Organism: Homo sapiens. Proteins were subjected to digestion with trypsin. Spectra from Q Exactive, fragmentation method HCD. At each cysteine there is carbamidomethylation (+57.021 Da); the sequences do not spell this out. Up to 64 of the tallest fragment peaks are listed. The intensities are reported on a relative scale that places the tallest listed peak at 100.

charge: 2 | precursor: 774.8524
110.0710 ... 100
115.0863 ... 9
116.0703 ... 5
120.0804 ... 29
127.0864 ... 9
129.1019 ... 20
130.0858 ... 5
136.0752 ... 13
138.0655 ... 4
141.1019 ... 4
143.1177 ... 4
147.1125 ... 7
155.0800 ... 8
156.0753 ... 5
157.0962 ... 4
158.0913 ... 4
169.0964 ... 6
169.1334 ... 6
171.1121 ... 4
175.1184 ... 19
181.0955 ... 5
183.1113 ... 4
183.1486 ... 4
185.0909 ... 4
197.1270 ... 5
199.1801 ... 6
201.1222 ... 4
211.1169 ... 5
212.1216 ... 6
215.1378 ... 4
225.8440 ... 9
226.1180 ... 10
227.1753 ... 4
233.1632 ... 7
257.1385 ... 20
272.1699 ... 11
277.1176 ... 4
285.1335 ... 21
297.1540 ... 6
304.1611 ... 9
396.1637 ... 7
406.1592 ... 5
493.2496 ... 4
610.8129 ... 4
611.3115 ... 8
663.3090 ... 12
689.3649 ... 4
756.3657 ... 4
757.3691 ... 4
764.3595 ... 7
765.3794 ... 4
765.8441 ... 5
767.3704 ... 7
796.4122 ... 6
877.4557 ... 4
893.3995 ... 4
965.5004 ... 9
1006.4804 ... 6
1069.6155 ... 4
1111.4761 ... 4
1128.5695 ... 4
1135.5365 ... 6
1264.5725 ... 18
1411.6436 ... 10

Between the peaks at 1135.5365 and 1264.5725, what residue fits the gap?
Measured gap 129.0360 versus residue mass 129.0426: a match to glutamate (E).

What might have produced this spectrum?
  HFEELETIMDRE	99%

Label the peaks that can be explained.
110.0710 -> H immonium, 120.0804 -> F immonium, 197.1270 -> internal TI-H2O, 215.1378 -> internal TI, 257.1385 -> a2, 277.1176 -> internal FE, 285.1335 -> b2, 304.1611 -> y2, 396.1637 -> b3-H2O, 406.1592 -> internal FEE, 663.3090 -> y5, 764.3595 -> y6, 765.8441 -> precursor-H2O++, 893.3995 -> y7, 1006.4804 -> y8, 1135.5365 -> y9, 1264.5725 -> y10, 1411.6436 -> y11

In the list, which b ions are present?
b2.

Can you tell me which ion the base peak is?
For m/z 110.0710, the assignment is H immonium: the immonium ion of histidine.